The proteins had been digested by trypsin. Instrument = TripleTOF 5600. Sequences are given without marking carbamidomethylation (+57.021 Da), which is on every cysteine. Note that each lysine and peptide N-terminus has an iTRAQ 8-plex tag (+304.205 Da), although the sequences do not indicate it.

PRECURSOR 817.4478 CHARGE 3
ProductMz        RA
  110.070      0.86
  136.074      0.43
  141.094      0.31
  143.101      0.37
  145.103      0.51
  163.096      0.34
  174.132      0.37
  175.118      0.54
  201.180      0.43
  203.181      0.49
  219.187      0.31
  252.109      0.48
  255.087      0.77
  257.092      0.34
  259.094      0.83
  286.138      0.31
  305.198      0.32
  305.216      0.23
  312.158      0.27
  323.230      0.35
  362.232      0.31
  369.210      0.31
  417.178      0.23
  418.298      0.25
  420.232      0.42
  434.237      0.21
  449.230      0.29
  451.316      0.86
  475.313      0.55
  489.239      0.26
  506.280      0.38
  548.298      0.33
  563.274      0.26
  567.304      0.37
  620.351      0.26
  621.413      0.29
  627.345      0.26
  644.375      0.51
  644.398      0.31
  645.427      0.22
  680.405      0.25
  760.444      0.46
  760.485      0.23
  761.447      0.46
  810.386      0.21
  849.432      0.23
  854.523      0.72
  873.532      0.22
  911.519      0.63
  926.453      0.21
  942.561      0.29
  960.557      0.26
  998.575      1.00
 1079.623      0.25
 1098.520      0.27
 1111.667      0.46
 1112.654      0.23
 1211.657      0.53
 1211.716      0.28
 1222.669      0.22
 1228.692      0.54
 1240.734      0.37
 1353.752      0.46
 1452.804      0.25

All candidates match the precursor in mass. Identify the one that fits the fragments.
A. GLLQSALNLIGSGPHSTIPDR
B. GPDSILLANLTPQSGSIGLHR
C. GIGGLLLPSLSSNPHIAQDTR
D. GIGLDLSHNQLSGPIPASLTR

GIGLDLSHNQLSGPIPASLTR, candidate D. How many b and y ions does each candidate match? 3 for A, 2 for B, 3 for C and 16 for D.

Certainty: 0.90
Peak identities: 110.07 [imm. H], 175.12 [y1], 286.14 [int(GLD)], 362.23 [b1], 369.21 [int(IPAS)], 475.31 [b2], 620.35 [y12++], 627.35 [y6-NH3], 644.38 [y6], 645.43 [b4], 760.44 [b5], 854.52 [y8], 873.53 [b6], 911.52 [y9], 942.56 [b7-H2O], 960.56 [b7], 998.58 [y10], 1079.62 [b8-H2O], 1111.67 [y11], 1211.66 [b9], 1222.67 [y12-NH3], 1353.75 [y13], 1452.80 [b11]